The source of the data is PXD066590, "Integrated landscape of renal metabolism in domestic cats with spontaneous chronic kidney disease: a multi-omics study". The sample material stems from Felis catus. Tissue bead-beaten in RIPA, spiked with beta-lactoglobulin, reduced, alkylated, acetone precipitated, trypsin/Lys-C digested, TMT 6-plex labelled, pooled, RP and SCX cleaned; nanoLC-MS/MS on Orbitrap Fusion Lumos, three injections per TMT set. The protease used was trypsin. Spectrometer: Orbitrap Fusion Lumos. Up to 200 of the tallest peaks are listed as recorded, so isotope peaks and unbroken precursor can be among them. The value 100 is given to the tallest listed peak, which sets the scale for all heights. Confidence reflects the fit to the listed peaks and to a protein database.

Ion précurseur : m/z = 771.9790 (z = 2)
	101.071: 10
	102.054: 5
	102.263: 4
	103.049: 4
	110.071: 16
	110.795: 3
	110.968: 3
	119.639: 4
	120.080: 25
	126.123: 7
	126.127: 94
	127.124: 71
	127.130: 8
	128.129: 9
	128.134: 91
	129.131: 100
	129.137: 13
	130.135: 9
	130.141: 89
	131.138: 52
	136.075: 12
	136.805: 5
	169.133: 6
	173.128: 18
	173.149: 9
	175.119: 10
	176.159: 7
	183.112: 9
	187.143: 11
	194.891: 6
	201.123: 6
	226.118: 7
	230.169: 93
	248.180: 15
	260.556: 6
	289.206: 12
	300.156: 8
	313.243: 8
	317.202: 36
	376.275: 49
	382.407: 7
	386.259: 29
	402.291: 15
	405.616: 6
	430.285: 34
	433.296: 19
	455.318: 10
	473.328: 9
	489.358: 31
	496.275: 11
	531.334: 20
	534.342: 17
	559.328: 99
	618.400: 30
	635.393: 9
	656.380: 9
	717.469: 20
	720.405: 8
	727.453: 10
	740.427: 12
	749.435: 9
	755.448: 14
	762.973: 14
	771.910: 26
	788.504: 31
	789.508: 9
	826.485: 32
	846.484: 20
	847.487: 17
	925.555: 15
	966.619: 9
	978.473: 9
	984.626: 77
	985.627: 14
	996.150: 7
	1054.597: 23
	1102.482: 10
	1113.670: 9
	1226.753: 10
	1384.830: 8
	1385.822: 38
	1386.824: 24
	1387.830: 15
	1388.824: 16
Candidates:
#1 (+229.16)-SLEPVAVELK(+229.16)	0.99
Modified residues: a TMT 6/10/11-plex tag on the N-terminus and a TMT 6/10/11-plex tag on K10
Elemental formula: C65[13C]8H125N13[15N]2O20
Mass error: +0.0 ppm
Bonds covered: 9 of 9
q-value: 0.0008
Protein match: Phosphoglycerate kinase (PGK1, A0ABI7VS88)
Protein's organism: Felis catus
Order not shown by the fragments: none
Peak assignments: E immonium (102.054); tag reporter (126.123); tag reporter (126.127); tag reporter (127.124); tag reporter (127.130); tag reporter (128.129); tag reporter (128.134); tag reporter (129.131); tag reporter (129.137); tag reporter (130.135); tag reporter (130.141); tag reporter (131.138); cleaved tag (230.169); a1 (289.206); int(AVE) (300.156); b1 (317.202); y1 (376.275); a2 (402.291); b2 (430.285); y2 (489.358); int(PVAVE) (496.275); a3 (531.334); b3 (559.328); y3 (618.400); b4 (656.380); y4 (717.469); a5 (727.453); b5 (755.448); precursor-H2O++ (762.973); y5 (788.504); y5 13C (789.508); b6 (826.485); b7 (925.555); y7-H2O (966.619); y7 (984.626); y7 13C (985.627); b8 (1054.597); y8 (1113.670); y9 (1226.753)